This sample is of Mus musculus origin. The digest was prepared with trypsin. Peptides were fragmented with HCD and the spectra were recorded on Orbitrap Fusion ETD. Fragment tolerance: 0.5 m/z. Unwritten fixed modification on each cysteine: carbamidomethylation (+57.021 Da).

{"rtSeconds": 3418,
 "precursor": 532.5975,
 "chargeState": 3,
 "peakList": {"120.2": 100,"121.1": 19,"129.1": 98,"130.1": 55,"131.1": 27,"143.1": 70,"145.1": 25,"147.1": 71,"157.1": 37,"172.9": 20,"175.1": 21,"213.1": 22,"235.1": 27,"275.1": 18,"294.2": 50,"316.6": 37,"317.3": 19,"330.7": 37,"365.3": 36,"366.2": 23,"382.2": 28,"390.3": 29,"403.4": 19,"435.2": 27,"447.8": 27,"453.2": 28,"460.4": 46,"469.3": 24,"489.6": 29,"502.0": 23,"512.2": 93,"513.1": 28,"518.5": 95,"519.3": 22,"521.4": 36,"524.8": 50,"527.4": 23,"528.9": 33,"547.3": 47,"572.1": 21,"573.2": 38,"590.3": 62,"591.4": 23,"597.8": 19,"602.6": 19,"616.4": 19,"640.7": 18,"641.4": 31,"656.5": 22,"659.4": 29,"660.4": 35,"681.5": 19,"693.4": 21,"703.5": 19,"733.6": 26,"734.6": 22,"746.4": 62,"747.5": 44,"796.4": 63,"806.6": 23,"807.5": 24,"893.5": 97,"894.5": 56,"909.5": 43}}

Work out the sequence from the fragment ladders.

A neutral mass of 1594.771 Da follows from the precursor at m/z 532.5975 with charge 3+.

The y-ion series, read from the C-terminus, with a start of 19.018 (water plus a proton):
y1 147.1: +128.1 = K/Q
y2 294.2: +147.1 = F
y3 365.3: +71.1 = A
y4 512.2: +146.9 = F
y5 659.4: +147.2 = F
y6 746.4: +87.0 = S
y7 893.5: +147.1 = F
The gap from the last y ion to the whole peptide (MH+) is 702.3, which corresponds to an unresolved gap

b ladder (N-terminus first), start = proton (1.007):
b? 453.2: +452.2 = an unresolved gap
b? 590.3: +137.1 = H
b? 703.5: +113.2 = L/I

So far the sequence reads {452.2}HLFSFFAF(K/Q), with masses in place of the unread parts. L is written for L/I.

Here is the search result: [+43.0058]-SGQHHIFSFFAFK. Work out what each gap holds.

452.2 = [+43.0058]-SGQH (calculated 452.177)
The whole peptide comes to 1594.768 Da, against 1594.771 measured.

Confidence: high, 85%
Identified fragments: 120.2 = imm(F) | 147.1 = y1 | 294.2 = y2 | 365.3 = y3 | 382.2 = y9³⁺ | 435.2 = b4-H2O or b11³⁺ | 453.2 = b4 | 469.3 = b8²⁺ | 489.6 = y12³⁺ | 512.2 = y4 | 513.1 = y4 13C | 590.3 = b5 | 591.4 = b5 13C | 616.4 = b10²⁺ | 659.4 = y5 | 703.5 = b6 | 733.6 = y12²⁺ | 746.4 = y6 | 893.5 = y7 | 894.5 = y7 13C